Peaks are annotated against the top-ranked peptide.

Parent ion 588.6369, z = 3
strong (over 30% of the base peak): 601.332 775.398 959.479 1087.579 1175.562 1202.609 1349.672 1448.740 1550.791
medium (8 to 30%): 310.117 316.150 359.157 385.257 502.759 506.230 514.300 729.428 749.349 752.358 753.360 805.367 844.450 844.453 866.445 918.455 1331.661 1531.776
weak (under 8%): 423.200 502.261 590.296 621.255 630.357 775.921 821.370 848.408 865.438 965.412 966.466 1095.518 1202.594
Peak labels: 385.26 [y3]; 514.30 [y4]; 601.33 [y5]; 729.43 [y6]; 844.45 [y7]; 959.48 [y8]; 1087.58 [y9]; 1202.59 [y10]; 1349.67 [y11]; 1448.74 [y12]; 775.40 [y13 2+]; 316.15 [b3]; 1331.66 [y11-H2O]; 1531.78 [y13-H2O]; 359.16 [int. DKD]
Ranking:
1. DVTVFDKDDKSEPIR [99%]
Chemical formula: C76H122N20O28; Monoisotopic mass: 1762.8737 Da; Mass error: +8.6 ppm; Intensity explained: 54%; Protein match: Isoform 3 of Malate dehydrogenase, cytoplasmic (MDH1, P40925-3); Residues: 10-24; Measured neutral mass: 1762.889 Da

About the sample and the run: Sample organism: Homo sapiens. Digest: trypsin. The peptides were measured on timsTOF Pro.